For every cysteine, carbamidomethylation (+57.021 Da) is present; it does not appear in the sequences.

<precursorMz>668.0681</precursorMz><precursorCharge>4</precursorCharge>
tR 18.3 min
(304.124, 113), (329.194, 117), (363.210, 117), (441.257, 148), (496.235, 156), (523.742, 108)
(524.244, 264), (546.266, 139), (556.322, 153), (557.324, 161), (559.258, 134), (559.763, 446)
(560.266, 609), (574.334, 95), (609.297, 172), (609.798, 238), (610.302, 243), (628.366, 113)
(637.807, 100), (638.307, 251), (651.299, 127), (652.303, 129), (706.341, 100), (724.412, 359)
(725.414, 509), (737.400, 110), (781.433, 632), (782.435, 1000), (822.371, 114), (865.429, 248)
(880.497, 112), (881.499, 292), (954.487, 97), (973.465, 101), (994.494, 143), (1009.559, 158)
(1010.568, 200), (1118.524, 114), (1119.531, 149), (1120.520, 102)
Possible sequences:
#1 GKPNTGQEQPGDSATEVPSREPEMK | 60%
#2 something else | 40%
Fragment assignments: {"973.465": "y8+"}

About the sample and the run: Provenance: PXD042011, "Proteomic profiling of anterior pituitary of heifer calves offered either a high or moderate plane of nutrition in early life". Material from Bos taurus was analysed. Conditions of this sample: material: anterior pituitary; treatment: high plane of nutrition; time: 21 weeks of age. The digesting enzyme was trypsin. Precursors were fragmented using HCD; instrument: Q Exactive HF.